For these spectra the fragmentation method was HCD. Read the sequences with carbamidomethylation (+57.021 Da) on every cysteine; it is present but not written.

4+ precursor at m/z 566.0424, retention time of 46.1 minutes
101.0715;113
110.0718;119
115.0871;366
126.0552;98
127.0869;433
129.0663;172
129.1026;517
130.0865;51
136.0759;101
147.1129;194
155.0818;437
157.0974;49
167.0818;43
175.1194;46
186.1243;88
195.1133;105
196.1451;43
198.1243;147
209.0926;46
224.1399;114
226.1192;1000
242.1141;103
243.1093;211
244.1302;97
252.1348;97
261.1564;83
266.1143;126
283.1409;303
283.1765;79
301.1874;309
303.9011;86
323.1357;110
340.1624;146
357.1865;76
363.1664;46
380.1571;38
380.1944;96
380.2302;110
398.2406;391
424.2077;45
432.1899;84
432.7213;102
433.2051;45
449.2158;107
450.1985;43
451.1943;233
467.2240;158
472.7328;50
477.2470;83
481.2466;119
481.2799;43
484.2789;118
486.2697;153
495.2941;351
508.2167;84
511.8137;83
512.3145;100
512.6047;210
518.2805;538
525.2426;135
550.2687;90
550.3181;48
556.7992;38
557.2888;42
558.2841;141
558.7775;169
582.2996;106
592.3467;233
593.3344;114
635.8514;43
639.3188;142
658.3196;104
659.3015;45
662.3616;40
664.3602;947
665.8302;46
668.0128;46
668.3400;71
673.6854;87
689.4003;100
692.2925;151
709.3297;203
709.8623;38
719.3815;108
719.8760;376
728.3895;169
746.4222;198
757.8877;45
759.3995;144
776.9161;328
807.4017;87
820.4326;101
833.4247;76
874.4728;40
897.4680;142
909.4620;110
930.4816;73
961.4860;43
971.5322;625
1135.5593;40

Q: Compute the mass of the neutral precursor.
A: 2260.140 Da = 4 × (m/z − 1.00728).

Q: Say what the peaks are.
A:
mz,ion
147.1129,y(1)+ +K
301.1874,y(3)+ +PG
398.2406,y(4)+ +P
495.2941,y(5)+ +P
592.3467,y(6)+ +P
689.4003,y(7)+ +P
746.4222,y(8)+ +G
874.4728,y(9)+ +Q
971.5322,y(10)+ +P
486.2697,y(10)++
550.3181,y(11)++ +K
635.8514,y(13)++ +GN
664.3602,y(14)++ +G
728.3895,y(15)++ +Q
776.9161,y(16)++ +P
518.2805,y(16)+++
820.4326,y(17)++ +S
897.4680,y(19)++ +GP
673.6854,y(21)+++ +PQ
129.0663,b(2)+ +AG
243.1093,b(3)+ +N
340.1624,b(4)+ +P
525.2426,b(6)+ +QG
709.3297,b(8)+ +PS
129.1026,y(1)-H2O+
130.0865,y(1)-NH3+
186.1243,y(2)-H2O+
283.1765,y(3)-H2O+
380.2302,y(4)-H2O+
719.8760,y(15)-NH3++
323.1357,b(4)-NH3+
451.1943,b(5)-NH3+
508.2167,b(6)-NH3+
101.0715,a(2)+
127.0869,GP-CO internal
155.0818,GP internal
195.1133,PP internal
198.1243,PQ-CO internal
226.1192,PQ internal
242.1141,GPS internal
252.1348,GPP internal
283.1409,PQG internal
357.1865,GGNK internal
380.1944,PQGP internal
467.2240,PQGPS internal
477.2470,PQGPP internal
582.2996,PQGGNK internal

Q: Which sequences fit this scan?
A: AGNPQGPSPQGGNKPQGPPPPPGK
Certainty: 0.99